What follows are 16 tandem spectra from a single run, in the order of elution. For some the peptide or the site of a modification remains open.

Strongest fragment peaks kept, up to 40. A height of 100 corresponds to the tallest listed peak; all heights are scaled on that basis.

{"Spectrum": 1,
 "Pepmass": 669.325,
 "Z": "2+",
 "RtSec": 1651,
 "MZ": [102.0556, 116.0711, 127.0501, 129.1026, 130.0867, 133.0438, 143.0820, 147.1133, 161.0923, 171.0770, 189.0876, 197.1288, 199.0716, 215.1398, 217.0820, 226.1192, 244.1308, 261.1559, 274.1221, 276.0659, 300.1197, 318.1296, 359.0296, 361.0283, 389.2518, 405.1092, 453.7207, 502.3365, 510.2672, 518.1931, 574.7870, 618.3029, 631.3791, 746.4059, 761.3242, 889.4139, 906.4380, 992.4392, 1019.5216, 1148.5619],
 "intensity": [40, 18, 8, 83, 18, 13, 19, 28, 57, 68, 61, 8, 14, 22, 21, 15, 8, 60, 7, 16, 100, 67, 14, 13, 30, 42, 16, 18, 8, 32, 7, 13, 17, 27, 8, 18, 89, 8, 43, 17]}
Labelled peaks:
b3-H2O	300.12
y7	906.44
y1-H2O	129.10
b2-H2O	171.08
b3	318.13
b2	189.09
y2	261.16
a2	161.09
y8	1019.52
int C[+57.0215]DE	405.11
immonium E	102.06
int EIC[+57.0215]D	518.19
y3	389.25
y1	147.11
y6	746.41
int SE	217.08
y7-NH3	889.41
y4	502.34
y1-NH3	130.09
y5	631.38
y9	1148.56
int C[+57.0215]D	276.07
y7^2+	453.72
int SE-H2O	199.07
y10^2+	618.30
immonium C(cam)	133.04
y8^2+	510.27
y2-NH3	244.13
int IC[+57.0215]	274.12
y9^2+	574.79
Peptide: TSEIC[+57.0215]DELKNK selected as M+1, confident, 99%
Share of listed intensity explained: 89%
Bond coverage: 10 of 10
Stretches of unproven order: none

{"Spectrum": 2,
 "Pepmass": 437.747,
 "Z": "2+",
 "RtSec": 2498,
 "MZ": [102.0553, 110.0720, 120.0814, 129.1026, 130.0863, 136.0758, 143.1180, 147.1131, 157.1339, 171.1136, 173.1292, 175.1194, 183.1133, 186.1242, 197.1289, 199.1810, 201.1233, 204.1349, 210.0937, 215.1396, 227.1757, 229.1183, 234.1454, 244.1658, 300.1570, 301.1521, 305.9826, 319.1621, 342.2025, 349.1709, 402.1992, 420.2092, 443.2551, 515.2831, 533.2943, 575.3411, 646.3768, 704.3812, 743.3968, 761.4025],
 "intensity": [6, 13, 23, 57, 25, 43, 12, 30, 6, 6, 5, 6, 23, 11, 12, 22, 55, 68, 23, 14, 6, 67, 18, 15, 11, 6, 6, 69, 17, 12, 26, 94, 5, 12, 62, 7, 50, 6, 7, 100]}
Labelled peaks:
y7	761.40
y4	420.21
y3	319.16
y2	204.13
b2	229.12
y5	533.29
y1-H2O	129.10
a2	201.12
y6	646.38
y1	147.11
y4-H2O	402.20
y1-NH3	130.09
int II-CO	199.18
b3	342.20
int IT	215.14
y5-H2O	515.28
int IT-H2O	197.13
y2-H2O	186.12
y7-H2O	743.40
int II	227.18
y3-H2O	301.15
Peptide: IDIITN[+0.9840]GK, fairly confident, 95%
Share of listed intensity explained: 77%
Bond coverage: 7 of 7
Stretches of unproven order: none

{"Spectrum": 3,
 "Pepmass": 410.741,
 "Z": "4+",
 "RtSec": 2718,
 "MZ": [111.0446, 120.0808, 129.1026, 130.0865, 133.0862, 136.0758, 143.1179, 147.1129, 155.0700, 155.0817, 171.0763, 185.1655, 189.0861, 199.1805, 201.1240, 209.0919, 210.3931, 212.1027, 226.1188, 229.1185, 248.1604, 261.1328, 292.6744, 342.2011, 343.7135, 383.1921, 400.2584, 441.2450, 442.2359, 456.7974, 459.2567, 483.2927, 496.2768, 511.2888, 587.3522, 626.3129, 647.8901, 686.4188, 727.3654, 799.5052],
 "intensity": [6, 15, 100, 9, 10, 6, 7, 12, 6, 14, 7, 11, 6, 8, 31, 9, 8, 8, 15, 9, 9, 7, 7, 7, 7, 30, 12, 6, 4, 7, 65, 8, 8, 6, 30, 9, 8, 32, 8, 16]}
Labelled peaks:
y1-H2O	129.10
y4	459.26
y6	686.42
int PGID	383.19
y5	587.35
y7	799.51
y1	147.11
y7^2+	400.26
y1-NH3	130.09
y2	248.16
y12^2+	647.89
b7	727.37
int PGIDI	496.28
y6^2+	343.71
y8^2+	456.80
int IDI	342.20
y4-H2O	441.25
a2	189.09
Peptide: TDKPGIDIIVKPNTK selected as M+1, confident, 99%
Share of listed intensity explained: 64%
Bond coverage: 8 of 14
Stretches of unproven order: T1-K3, P4-D7, P12-N13

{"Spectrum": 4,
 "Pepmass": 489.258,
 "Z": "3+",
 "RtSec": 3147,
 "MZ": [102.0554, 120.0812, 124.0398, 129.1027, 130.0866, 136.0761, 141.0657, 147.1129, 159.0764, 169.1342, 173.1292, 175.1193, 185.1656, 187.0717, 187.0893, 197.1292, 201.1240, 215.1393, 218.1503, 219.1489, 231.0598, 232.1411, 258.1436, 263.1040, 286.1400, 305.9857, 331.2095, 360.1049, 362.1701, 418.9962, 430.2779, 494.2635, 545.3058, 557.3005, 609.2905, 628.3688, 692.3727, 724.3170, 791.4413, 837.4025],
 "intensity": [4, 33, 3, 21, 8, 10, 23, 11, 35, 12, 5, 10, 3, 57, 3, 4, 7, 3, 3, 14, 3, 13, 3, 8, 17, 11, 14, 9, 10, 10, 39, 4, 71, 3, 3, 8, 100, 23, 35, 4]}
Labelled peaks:
immonium F	120.08
y6	724.32
y1-H2O	129.10
y1	147.11
b6	628.37
y1-NH3	130.09
y2-NH3	201.12
immonium E	102.06
y4	494.26
y7	837.40
y5	609.29
y2	218.15
Peptide: VKELSALDDEFAK selected as M+1, confident, 98%
Share of listed intensity explained: 20%
Bond coverage: 6 of 12
Stretches of unproven order: V1-A6, E10-F11

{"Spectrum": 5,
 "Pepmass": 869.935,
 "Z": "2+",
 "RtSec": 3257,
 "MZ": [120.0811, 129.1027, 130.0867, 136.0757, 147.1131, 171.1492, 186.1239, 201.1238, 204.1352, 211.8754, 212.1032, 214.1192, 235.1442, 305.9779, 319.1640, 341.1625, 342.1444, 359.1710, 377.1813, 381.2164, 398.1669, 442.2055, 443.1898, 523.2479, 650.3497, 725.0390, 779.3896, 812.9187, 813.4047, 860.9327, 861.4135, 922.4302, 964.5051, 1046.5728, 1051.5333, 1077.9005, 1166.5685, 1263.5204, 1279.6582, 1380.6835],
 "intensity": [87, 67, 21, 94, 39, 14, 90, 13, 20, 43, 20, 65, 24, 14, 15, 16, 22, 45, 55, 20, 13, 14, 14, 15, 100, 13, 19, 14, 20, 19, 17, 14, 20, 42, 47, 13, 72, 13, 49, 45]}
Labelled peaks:
y6	650.35
immonium F	120.08
y10	1166.57
y1-H2O	129.10
y11	1279.66
y9	1051.53
b3	359.17
y12	1380.68
y1	147.11
b3-NH3	342.14
y1-NH3	130.09
y3	381.22
y8	964.51
b2	212.10
y7	779.39
p-H2O^2+	860.93
p-NH3^2+	861.41
b3-H2O	341.16
b4-NH3	443.19
y14^2+	812.92
b4-H2O	442.21
Peptide: NPFTLDSK[+57.0215]EPTASFK, leaning, 75% / another sequence or form, doubtful, 25%

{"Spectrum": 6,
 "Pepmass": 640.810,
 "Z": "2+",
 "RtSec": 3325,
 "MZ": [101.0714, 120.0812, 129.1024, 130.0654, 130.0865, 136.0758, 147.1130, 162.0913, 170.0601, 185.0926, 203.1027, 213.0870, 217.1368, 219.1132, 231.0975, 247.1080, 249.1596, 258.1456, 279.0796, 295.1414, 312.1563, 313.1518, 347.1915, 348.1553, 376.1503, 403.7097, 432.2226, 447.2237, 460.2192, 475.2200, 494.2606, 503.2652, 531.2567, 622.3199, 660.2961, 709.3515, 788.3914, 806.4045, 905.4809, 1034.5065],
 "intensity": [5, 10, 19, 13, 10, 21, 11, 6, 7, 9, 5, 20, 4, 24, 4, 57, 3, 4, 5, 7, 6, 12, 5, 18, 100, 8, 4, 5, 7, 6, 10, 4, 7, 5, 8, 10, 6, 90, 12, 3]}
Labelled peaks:
b3	376.15
y7	806.40
b2	247.11
a2	219.11
immonium Y	136.08
y1-H2O	129.10
a3	348.16
y8	905.48
int PSQ	313.15
y1	147.11
immonium F	120.08
y6	709.35
y4	494.26
y1-NH3	130.09
int PS	185.09
int PSQFAE	660.30
y7^2+	403.71
int PSQ-H2O	295.14
int PSQF	460.22
int PSQFA	531.26
y7-H2O	788.39
a1	162.09
b4	475.22
y3	347.19
a4	447.22
immonium Q	101.07
y5	622.32
y2-H2O	258.15
y9	1034.51
Peptide: [+26.0157]-YGEVPSQFAEK, fairly confident, 85% / another sequence or form, doubtful, 15%
Share of listed intensity explained: 87%
Bond coverage: 8 of 10
Stretches of unproven order: Y1-G2, A9-E10

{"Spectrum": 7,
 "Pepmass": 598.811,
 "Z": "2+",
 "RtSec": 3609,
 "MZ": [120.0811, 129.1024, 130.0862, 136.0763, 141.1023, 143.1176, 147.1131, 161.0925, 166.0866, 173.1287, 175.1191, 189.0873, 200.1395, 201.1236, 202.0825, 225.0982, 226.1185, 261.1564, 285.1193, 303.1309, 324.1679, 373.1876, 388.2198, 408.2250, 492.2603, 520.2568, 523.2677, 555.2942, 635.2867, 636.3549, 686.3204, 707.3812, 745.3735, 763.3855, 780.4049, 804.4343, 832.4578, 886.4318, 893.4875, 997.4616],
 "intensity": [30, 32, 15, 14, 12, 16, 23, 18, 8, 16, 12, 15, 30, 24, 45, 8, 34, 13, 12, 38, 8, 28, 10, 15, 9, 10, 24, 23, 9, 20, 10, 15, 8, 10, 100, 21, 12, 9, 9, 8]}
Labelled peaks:
y6	780.40
int SN	202.08
b3	303.13
int PQ	226.12
y1-H2O	129.10
immonium F	120.08
int PQF	373.19
y1	147.11
y4	555.29
a2	161.09
b2	189.09
y3	408.23
y1-NH3	130.09
y2	261.16
b3-H2O	285.12
int PQFF	520.26
y6-NH3	763.39
y7	893.49
Peptide: TSNIPQFFNK selected as M+1, confident, 99%
Share of listed intensity explained: 61%
Bond coverage: 7 of 9
Stretches of unproven order: T1-S2, P5-Q6

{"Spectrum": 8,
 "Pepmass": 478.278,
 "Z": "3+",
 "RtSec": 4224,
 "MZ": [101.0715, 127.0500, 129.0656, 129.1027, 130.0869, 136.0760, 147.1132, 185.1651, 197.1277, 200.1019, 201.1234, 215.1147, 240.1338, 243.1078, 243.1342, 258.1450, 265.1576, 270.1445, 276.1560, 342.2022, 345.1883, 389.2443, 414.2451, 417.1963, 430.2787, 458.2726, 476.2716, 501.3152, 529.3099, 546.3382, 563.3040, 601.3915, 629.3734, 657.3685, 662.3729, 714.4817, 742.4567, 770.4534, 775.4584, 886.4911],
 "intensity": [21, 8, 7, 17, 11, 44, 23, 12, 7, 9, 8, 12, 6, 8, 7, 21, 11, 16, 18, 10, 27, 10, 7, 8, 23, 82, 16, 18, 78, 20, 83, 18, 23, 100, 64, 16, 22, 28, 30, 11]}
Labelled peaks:
b6	657.37
y5	563.30
b4	458.27
b5	529.31
y6	662.37
y7	775.46
b7	770.45
b3	345.19
a4	430.28
a6	629.37
y1	147.11
a7	742.46
y2-H2O	258.15
immonium Q	101.07
a5	501.32
y2	276.16
y1-H2O	129.10
y4	476.27
b5^2+	265.16
y8-NH3	886.49
y1-NH3	130.09
y3	389.24
int AQ	200.10
int SL	201.12
int SSLE	417.20
int LE	243.13
Peptide: RSTIAQLVSSLEK selected as M+1, confident, 99%
Share of listed intensity explained: 80%
Bond coverage: 10 of 12
Stretches of unproven order: R1-T3

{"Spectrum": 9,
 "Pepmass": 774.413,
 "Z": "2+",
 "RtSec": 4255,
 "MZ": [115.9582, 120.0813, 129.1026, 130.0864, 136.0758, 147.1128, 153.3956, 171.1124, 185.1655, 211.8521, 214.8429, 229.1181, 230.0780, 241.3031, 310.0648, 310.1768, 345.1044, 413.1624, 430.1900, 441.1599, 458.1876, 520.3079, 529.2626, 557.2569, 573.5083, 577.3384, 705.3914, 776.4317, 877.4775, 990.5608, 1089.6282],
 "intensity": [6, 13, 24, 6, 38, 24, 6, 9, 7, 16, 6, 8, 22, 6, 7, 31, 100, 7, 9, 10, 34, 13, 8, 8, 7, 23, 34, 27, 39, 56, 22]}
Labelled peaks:
b3	345.10
y10	990.56
y9	877.48
immonium Y	136.08
y7	705.39
b4	458.19
y2	310.18
y8	776.43
y1	147.11
y1-H2O	129.10
y5	577.34
b2	230.08
y11	1089.63
y4	520.31
b4-NH3	441.16
a4	430.19
b5	557.26
int DL	229.12
a5	529.26
y1-NH3	130.09
Peptide: DNDLVITAGAGPIYK selected as M+1, confident, 99%
Share of listed intensity explained: 86%
Bond coverage: 11 of 14
Stretches of unproven order: D1-N2, G9-A10, P12-I13

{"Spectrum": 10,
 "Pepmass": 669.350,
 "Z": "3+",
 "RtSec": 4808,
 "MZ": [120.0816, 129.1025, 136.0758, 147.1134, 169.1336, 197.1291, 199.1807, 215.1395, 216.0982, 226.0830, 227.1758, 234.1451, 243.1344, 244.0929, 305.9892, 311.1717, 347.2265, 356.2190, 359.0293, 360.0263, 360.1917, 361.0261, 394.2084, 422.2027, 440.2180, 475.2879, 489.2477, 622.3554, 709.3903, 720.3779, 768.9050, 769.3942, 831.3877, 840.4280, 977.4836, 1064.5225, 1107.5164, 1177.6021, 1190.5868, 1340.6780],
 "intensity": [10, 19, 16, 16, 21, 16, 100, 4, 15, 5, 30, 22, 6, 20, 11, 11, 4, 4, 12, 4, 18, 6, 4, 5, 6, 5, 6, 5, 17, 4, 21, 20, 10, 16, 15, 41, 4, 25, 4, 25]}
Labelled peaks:
a2	199.18
y10	1064.52
b2	227.18
y11	1177.60
y12	1340.68
y2	234.15
y14^2+	768.91
int PV-CO	169.13
int EN	244.09
y1-H2O	129.10
int PVY	360.19
y7	709.39
int PV	197.13
y1	147.11
immonium Y	136.08
y8	840.43
int EN-CO	216.10
y9	977.48
int NPV	311.17
immonium F	120.08
int ENPV	440.22
int IE	243.13
y9^2+	489.25
int EN-H2O	226.08
y6	622.36
y5	475.29
y3	347.23
y13^2+	720.38
b3	356.22
int IE-CO	215.14
Peptide: IIENPVYISHMSFGALSK, confident, 99%
Share of listed intensity explained: 87%
Bond coverage: 15 of 17
Stretches of unproven order: G14-A15

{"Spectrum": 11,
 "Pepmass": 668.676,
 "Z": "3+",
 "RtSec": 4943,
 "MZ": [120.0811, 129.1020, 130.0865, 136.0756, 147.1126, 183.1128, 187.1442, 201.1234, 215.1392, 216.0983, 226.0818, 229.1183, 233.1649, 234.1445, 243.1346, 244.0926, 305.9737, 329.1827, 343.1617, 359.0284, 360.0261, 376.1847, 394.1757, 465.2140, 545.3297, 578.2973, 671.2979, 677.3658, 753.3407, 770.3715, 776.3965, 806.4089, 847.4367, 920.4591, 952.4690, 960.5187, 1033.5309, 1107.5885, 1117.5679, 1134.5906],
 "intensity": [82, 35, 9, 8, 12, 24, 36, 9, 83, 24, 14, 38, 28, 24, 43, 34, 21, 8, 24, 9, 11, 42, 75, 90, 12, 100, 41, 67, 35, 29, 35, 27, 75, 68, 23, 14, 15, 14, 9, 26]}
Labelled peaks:
y5	578.30
y4	465.21
a2	215.14
y3	394.18
y8	920.46
y6	677.37
b2	243.13
b7	671.30
int EV	229.12
y1-H2O	129.10
b8-NH3	753.34
int NE	244.09
b8	770.37
y7	806.41
y10	1134.59
y2	234.14
int NE-CO	216.10
int VT-H2O	183.11
int NEV	343.16
b10-H2O	952.47
y9	1033.53
int NE-H2O	226.08
y1	147.11
y10-NH3	1117.57
int VT	201.12
y1-NH3	130.09
int TLN	329.18
Peptide: LEANAGDVVTLNEVLAC[+57.0215]SK selected as M+1, confident, 99%
Share of listed intensity explained: 72%
Bond coverage: 13 of 18
Stretches of unproven order: L1-E2, A3-D7

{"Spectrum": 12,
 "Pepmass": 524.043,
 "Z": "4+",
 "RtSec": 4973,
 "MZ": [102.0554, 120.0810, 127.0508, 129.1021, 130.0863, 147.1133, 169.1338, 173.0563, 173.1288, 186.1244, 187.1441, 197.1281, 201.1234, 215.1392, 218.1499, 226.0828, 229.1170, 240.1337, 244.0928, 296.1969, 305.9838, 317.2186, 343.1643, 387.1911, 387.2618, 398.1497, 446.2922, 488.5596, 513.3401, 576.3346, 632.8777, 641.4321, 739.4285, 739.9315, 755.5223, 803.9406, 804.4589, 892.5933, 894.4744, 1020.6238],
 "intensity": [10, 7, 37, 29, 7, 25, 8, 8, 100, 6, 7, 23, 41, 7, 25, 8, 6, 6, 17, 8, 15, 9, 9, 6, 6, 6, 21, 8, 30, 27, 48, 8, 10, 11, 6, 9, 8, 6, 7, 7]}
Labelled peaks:
y11^2+	632.88
y2-NH3	201.12
y5	513.34
y1-H2O	129.10
y10^2+	576.33
y2	218.15
y1	147.11
int PV	197.13
y8^2+	446.29
int EN	244.09
y13^2+ M+1	739.93
immonium E	102.06
y13^2+	739.43
int VEN	343.16
y3	317.22
int PV-CO	169.13
int EN-H2O	226.08
b2	173.06
y6	641.43
int PVV	296.20
y1-NH3	130.09
int IT	215.14
y9	1020.62
int IT-CO	187.14
int DI	229.12
b4	387.19
int MEH	398.15
Peptide: GDITVENVLMEHLKPVVAK selected as M+1, confident, 99%
Share of listed intensity explained: 66%
Bond coverage: 12 of 18
Stretches of unproven order: G1-D2, I3-T4, V5-E6, N7-V8, H12-L13, P15-V16

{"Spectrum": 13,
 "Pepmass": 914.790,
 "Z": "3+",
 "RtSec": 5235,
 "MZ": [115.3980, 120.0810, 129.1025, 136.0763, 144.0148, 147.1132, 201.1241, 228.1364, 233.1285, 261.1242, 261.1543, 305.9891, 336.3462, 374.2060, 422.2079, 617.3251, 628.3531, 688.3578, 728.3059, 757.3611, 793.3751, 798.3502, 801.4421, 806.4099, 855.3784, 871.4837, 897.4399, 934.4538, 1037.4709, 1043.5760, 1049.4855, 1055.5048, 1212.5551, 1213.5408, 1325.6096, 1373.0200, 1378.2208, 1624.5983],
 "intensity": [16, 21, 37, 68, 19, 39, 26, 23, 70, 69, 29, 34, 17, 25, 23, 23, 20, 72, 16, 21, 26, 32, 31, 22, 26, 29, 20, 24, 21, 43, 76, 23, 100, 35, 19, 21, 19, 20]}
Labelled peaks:
y6	688.36
y9	1043.58
y1	147.11
y1-H2O	129.10
b8	798.35
y7	801.44
y2	261.15
b9	855.38
b11	1055.50
y5	617.33
b11-H2O	1037.47
immonium F	120.08
Peptide: FGGHEQAAGLSLDSDNVEILANEINK selected as M+1, fairly confident, 90%
Share of listed intensity explained: 32%
Bond coverage: 9 of 25
Stretches of unproven order: F1-A8, L10-S11, L12-V17, E18-I19, N22-I24

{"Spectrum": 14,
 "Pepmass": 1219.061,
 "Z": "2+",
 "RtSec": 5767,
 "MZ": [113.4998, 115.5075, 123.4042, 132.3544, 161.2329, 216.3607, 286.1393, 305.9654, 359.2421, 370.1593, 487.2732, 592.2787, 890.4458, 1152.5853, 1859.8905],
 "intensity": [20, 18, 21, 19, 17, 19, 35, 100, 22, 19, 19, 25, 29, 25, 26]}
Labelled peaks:
b3	286.14
y9	890.45
y6	592.28
y11	1152.59
Peptide: DLGMMAMTYGNVYVAQVAMGADK selected as M+1, tentative, 60% / another sequence or form, tentative, 40%

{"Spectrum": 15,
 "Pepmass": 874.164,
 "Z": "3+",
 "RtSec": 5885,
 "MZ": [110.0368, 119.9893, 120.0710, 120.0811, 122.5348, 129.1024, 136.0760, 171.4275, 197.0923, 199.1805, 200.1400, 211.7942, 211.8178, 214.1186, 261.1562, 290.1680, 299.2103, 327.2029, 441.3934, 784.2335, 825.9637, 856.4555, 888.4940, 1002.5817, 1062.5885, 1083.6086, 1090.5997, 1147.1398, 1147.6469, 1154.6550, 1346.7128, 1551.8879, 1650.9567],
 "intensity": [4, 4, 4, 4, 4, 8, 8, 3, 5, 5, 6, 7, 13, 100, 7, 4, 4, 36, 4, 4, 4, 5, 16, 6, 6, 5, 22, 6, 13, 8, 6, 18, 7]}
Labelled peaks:
b2	214.12
b3	327.20
y22^2+	1090.60
y14	1551.89
y23^2+ M+1	1147.65
y10	1154.66
y1-H2O	129.10
y15	1650.96
y2	261.16
y23^2+	1147.14
y9	1083.61
b10	856.46
b2-NH3	197.09
a3	299.21
Peptide: VNIIGSSGGALVALNVALERPDLVNK selected as M+1, fairly confident, 90%
Share of listed intensity explained: 69%
Bond coverage: 9 of 25
Stretches of unproven order: V1-N2, G5-A10, A13-V16, L18-V24, N25-K26

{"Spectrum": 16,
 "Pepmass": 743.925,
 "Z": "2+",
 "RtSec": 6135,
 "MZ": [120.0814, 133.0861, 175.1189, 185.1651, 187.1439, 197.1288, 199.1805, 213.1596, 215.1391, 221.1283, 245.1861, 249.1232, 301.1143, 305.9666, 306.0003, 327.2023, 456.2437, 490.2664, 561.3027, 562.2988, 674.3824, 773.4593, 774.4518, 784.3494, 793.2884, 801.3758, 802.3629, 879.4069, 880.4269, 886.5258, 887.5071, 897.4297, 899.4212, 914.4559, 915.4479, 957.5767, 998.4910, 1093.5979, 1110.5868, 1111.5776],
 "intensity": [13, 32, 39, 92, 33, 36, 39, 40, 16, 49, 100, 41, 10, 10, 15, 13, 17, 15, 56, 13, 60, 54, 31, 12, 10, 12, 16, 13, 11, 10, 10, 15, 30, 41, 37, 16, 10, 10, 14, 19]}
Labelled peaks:
y2	245.19
a2	185.17
b9	914.46
b2	213.16
b4	456.24
b9-NH3	897.43
b11-H2O	1110.59
b3	327.20
b8	801.38
b8-NH3	784.35
int NEG	301.11
Peptide: IVNEGSSNIITILL selected as M+1, tentative, 45% / IVNEGSSN[+0.9840]IITILL, tentative, 40% / another sequence or form, doubtful, 15%
A deamidated peptide is hard to tell from a heavier isotope of the unmodified one.

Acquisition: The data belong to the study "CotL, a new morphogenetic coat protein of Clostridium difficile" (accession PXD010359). The sample is from Clostridioides difficile 630. The digestion used trypsin. MS instrument: Q Exactive HF | fragmentation: HCD.